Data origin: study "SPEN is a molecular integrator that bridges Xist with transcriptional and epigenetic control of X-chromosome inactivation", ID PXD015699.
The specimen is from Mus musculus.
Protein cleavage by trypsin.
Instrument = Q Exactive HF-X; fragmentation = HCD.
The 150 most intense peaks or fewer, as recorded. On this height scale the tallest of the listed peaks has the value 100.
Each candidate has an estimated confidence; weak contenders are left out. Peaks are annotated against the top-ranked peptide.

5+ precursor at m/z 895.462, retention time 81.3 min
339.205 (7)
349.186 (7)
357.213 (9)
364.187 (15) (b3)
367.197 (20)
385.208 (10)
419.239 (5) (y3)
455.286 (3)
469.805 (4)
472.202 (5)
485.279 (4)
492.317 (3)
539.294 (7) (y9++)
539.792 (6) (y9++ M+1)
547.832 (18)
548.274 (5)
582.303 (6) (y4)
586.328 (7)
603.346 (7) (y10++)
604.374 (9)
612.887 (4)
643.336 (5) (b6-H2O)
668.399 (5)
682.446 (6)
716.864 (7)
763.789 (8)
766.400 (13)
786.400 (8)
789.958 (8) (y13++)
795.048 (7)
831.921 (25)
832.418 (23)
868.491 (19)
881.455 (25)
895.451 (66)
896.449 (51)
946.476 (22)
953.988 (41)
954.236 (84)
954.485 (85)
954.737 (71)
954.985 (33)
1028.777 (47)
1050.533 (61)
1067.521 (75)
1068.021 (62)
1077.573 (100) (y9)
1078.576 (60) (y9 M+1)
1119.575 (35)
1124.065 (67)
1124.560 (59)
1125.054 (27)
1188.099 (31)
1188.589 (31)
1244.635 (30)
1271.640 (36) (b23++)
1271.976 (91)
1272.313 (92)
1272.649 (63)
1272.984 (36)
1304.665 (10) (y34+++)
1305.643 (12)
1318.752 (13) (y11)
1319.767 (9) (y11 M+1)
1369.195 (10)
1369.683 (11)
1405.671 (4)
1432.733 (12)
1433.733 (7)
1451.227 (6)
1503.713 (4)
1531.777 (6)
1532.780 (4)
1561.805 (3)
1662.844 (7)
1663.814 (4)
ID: LYSPTVPLAHEYSVESEDRIGTPTHDFLLKPGDLLYFPR (tentative, 60%); or anything else (tentative, 40%)